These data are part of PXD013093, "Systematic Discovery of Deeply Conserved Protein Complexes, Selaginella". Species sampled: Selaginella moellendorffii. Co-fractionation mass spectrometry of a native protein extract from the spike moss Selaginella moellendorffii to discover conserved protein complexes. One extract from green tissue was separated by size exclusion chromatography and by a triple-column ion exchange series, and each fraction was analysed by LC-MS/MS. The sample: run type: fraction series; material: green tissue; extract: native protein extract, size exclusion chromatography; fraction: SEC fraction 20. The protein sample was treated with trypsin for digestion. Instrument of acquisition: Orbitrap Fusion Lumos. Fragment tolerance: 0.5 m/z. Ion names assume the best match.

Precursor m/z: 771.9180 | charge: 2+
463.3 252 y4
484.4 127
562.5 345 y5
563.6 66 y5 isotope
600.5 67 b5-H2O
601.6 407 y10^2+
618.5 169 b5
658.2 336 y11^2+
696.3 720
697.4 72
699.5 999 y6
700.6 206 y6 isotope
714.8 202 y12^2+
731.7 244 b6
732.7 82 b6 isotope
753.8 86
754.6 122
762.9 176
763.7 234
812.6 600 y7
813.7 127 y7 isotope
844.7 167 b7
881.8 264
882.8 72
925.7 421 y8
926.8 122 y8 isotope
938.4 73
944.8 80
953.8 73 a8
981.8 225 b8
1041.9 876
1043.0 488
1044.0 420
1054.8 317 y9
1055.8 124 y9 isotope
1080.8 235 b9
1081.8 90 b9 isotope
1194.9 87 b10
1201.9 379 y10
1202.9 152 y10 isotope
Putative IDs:
  DLIFELLHVNSSR [0.99]
Mods: none
Cleavages seen: 10 of 12
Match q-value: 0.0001
Residues the ladder does not order: S11-R13